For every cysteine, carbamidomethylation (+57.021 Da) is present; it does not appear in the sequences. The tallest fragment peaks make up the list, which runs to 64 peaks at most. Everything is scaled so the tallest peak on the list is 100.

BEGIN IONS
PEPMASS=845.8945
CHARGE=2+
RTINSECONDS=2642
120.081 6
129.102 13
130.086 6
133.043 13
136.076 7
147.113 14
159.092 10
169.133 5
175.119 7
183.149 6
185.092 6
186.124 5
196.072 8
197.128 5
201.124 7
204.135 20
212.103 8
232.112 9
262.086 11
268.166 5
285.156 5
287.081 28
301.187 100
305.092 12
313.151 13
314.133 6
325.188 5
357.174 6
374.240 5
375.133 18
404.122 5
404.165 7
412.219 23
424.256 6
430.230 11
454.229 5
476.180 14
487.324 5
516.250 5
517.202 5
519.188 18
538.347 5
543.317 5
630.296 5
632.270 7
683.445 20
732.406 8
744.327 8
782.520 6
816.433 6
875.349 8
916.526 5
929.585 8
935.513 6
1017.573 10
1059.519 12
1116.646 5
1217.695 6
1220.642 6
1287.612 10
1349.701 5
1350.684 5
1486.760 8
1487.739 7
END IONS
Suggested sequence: [Carbamyl]-TCVDINECLLEPGK (prob. 90%)
Elemental formula: C69H115N19O26S2 | Precursor mass error: +2.5 ppm | Share of listed intensity explained: 55% | Measured neutral mass: 1689.774 Da
Explained peaks: 129.102 (y1-H2O) | 130.086 (y1-NH3) | 133.043 (immonium C(cam)) | 147.113 (y1) | 186.124 (y2-H2O) | 204.135 (y2) | 287.081 (b2-H2O) | 301.187 (y3) | 305.092 (b2) | 357.174 (int. INE) | 375.133 (int. CVD) | 404.122 (int. NEC) | 404.165 (b3) | 412.219 (y4-H2O) | 430.230 (y4) | 516.250 (int. ECLL) | 519.188 (b4) | 543.317 (y5) | 632.270 (b5) | 816.433 (y7) | 875.349 (b7) | 1059.519 (y9) | 1287.612 (y11)

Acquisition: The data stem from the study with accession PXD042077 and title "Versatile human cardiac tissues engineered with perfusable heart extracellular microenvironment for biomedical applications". In terms of species, the sample is from Sus scrofa domesticus. Decellularized porcine heart extracellular matrix (HEM) hydrogel, used as a scaffold for engineered human cardiac tissues, was profiled by bottom-up proteomics. The design tests reproducibility across production batches from one donor (A#1–A#3) and across different donor hearts (A, B, C). Experimental condition: material: decellularized heart extracellular matrix hydrogel. Digestion of the proteins employed trypsin. These are HCD spectra acquired on Q Exactive HF.